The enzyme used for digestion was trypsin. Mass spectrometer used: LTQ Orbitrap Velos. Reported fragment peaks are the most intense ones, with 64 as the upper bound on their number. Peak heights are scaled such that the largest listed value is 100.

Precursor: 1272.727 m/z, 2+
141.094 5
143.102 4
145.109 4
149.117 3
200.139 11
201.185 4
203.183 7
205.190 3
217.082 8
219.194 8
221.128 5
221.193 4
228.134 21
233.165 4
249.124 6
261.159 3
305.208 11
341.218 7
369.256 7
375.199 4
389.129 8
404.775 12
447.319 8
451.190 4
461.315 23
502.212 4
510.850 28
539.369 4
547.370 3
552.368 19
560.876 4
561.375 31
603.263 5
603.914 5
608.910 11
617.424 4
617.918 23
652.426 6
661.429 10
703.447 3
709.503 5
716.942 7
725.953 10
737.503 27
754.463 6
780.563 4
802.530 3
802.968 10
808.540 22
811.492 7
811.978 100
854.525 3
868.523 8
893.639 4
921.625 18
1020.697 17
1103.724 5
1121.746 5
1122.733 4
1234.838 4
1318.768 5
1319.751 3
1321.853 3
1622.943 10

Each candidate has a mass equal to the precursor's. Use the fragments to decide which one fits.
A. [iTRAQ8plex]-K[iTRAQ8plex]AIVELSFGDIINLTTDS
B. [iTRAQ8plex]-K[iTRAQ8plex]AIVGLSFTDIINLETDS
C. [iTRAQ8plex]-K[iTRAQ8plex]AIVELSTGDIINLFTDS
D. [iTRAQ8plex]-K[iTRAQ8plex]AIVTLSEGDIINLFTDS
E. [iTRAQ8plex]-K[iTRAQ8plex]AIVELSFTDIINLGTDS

Option: D; peptide: [iTRAQ8plex]-K[iTRAQ8plex]AIVTLSEGDIINLFTDS.

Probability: 99%
Labelled peaks: 305.208 cleaved tag, 341.218 IIN internal, 375.199 NLF internal, 389.129 SEGD internal, 709.503 a1, 737.503 b1, 754.463 b9(2+), 802.968 b10-H2O(2+), 808.540 b2, 811.978 b10(2+), 868.523 b11(2+), 893.639 a3, 921.625 b3, 1020.697 b4, 1103.724 b5-H2O, 1121.746 b5, 1234.838 b6, 1321.853 b7, 1622.943 b10